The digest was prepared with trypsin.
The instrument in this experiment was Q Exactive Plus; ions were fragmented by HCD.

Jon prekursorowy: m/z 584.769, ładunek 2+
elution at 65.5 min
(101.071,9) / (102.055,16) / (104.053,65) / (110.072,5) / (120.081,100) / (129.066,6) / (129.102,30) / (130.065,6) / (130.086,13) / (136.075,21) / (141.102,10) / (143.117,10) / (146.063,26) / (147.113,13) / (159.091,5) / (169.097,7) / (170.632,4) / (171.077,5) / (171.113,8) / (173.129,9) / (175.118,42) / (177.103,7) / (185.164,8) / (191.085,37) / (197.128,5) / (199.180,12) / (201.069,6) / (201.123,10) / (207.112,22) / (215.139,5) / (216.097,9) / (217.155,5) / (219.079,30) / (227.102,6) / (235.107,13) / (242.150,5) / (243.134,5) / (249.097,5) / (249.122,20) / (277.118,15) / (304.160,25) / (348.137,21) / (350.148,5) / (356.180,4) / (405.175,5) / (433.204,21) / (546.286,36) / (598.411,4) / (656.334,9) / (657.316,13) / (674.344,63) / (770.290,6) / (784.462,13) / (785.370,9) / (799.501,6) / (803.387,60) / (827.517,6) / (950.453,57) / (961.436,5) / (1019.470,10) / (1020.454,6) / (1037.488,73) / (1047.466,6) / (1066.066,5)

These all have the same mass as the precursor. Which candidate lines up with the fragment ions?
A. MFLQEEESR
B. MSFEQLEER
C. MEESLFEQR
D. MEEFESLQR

Candidate B.

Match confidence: almost certain
Ion assignments:
175.12 → y1
304.16 → y2
433.20 → y3
546.29 → y4
674.34 → y5
803.39 → y6
950.45 → y7
1037.49 → y8
219.08 → b2
656.33 → y5-H2O
657.32 → y5-NH3
785.37 → y6-H2O
1019.47 → y8-H2O
1020.45 → y8-NH3
201.07 → b2-H2O
348.14 → b3-H2O
191.09 → a2
207.11 → int. SF-CO
215.14 → int. LE-CO
235.11 → int. SF
242.15 → int. QL
243.13 → int. LE
249.12 → int. FE-CO
277.12 → int. FE
405.18 → int. FEQ
101.07 → immonium Q
102.06 → immonium E
104.05 → immonium M
120.08 → immonium F